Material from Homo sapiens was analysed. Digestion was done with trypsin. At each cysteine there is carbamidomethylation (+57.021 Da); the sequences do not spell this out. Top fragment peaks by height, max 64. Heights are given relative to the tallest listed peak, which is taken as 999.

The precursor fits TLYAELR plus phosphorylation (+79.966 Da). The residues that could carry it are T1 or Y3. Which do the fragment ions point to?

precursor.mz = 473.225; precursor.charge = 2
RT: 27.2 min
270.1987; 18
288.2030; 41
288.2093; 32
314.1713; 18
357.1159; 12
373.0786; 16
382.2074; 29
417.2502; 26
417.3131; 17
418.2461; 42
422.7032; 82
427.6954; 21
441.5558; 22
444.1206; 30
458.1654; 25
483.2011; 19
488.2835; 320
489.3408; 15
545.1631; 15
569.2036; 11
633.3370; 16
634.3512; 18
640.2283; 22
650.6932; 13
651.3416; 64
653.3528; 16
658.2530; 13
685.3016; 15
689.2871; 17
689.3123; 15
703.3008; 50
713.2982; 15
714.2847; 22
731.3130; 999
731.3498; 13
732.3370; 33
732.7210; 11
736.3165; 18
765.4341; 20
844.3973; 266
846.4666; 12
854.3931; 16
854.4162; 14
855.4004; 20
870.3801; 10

So it is Y3: TLY(ph)AELR. Agreement with y6^2+ at 422.7032, y5 at 731.3130 and y6 at 844.3973 is found for Y3 but not for T1.

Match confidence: 99%
Identified fragments: 288.2030 y2, 314.1713 int(AEL), 417.2502 y3, 422.7032 y6^2+, 444.1206 int(Y(ph)AE), 458.1654 b3, 488.2835 y4, 658.2530 b5, 713.2982 y5-H2O, 714.2847 y5-NH3, 731.3130 y5, 844.3973 y6